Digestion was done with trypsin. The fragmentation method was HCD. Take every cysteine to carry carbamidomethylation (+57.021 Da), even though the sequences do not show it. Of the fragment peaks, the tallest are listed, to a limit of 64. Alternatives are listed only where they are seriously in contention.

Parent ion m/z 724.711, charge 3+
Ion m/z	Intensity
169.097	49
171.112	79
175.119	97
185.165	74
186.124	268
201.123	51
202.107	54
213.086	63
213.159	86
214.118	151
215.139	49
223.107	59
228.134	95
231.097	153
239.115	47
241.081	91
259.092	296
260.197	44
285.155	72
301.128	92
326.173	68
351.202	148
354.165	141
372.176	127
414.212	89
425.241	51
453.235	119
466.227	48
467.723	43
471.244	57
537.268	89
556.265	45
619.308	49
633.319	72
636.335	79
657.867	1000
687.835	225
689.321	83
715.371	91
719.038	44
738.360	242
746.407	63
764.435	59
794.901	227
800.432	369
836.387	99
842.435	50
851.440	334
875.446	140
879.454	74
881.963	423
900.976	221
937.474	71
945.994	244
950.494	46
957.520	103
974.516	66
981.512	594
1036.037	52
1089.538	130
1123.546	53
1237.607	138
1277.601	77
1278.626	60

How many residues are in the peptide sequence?
20 residues long.

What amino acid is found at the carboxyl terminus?
Lysine, i.e. K.

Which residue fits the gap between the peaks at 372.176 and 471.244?
A gap of 99.068 fits valine (V), residue mass 99.068.

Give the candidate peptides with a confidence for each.
EEIVLLTHGDSVDKVADGFK (high)

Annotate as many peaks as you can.
y3 at 351.202; y4 at 466.227; y5 at 537.268; y6 at 636.335; y7 at 764.435; y8 at 879.454; y12 at 1237.607; y12²⁺ at 619.308; y13²⁺ at 687.835; y14²⁺ at 738.360; y15²⁺ at 794.901; y16²⁺ at 851.440; y17²⁺ at 900.976; y18²⁺ at 957.520; b2 at 259.092; b3 at 372.176; b4 at 471.244; y16-H2O²⁺ at 842.435; b2-H2O at 241.081; b3-H2O at 354.165; b4-H2O at 453.235; a2 at 231.097; parent-NH3³⁺ at 719.038

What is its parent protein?
GMP synthase [glutamine-hydrolyzing] (Gmps, Q3THK7), residues 146 to 165.